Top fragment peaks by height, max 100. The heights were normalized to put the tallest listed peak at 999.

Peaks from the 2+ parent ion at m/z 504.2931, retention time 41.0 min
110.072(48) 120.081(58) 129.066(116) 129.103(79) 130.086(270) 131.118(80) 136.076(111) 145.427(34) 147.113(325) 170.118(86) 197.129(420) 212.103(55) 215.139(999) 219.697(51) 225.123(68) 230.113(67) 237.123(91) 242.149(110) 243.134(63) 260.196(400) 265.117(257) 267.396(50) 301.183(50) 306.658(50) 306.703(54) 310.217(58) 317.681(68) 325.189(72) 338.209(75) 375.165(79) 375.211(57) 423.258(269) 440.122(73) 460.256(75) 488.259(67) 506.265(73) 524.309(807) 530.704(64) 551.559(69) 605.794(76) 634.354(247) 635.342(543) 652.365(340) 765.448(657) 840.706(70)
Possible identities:
* EILQTYLK: 99%
Modifications: none | Elemental formula: C47H78N10O14 | Share of listed intensity explained: 75% | Precursor neutral mass: 1006.572 Da | Order taken from the database: E1-I2
Fragment ions:
129.10 y1-18
130.09 y1-17
136.08 immonium Y
147.11 y1
212.10 internal-QT-18
215.14 a2
225.12 b2-18
230.11 internal-QT
237.12 internal-TY-28
242.15 internal-LQ
243.13 b2
260.20 y2
265.12 internal-TY
317.68 y5-18^2
338.21 b3-18
423.26 y3
524.31 y4
634.35 y5-18
635.34 y5-17
652.37 y5
765.45 y6

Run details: organism=Homo sapiens. Precursor fragmentation: HCD.